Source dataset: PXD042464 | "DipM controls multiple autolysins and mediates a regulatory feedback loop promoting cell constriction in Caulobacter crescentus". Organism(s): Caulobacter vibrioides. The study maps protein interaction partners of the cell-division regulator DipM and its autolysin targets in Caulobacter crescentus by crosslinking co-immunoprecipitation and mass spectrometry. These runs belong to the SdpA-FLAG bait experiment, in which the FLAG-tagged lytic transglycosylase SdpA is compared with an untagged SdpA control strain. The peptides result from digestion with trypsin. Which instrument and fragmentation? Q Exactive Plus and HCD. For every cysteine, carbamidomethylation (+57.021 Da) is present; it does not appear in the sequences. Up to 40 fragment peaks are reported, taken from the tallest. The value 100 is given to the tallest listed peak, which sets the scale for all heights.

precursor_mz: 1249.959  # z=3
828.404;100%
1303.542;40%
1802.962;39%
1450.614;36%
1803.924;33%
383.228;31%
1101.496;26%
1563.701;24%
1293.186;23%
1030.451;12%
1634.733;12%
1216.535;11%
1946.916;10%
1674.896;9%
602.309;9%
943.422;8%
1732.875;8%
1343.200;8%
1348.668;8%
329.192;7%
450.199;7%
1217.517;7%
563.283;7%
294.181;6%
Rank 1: AALTVGNDTGPTHLLAAAGAPTIALFSDASDPELCGPR
Certainty: 90%
Close rivals: none in contention
PTMs: only the fixed ones
Chemical formula: C162H259N45O55S
Theoretical neutral mass: 3746.8574 Da
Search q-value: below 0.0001
Taxon: Caulobacter vibrioides
Residues the ladder does not order: A1-L14, L15-A18, G19-A20, P21-I23, P32-E33, L34-C35, G36-R38
Annotated peaks: 329.192 = y3; 383.228 = internal-APTI; 602.309 = y5; 828.404 = y7; 943.422 = y8; 1030.451 = y9; 1101.496 = y10; 1216.535 = y11; 1303.542 = y12; 1348.668 = b14; 1450.614 = y13; 1563.701 = y14; 1634.733 = y15; 1674.896 = b18; 1802.962 = b20